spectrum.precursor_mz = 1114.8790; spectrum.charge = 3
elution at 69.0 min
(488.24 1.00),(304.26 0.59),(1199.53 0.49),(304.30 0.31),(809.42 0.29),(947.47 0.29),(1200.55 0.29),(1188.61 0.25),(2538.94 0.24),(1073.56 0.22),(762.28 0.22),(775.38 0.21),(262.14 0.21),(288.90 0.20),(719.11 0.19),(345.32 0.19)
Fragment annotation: 488.24 is y4, 1199.53 is b11, 947.47 is y9, 1188.61 is y12, 762.28 is b7, 775.38 is y7, 262.14 is y2
Best candidate: DATDTEEPLNLPPIC(cam)IIDFGLAATSSLPEDK
Confidence: 0.60
Other contenders: something else, 0.40

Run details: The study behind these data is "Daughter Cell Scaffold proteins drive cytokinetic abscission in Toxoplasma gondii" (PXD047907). Material from Toxoplasma gondii GT1 was analysed. The proteins had been digested by trypsin. Spectra from Q Exactive.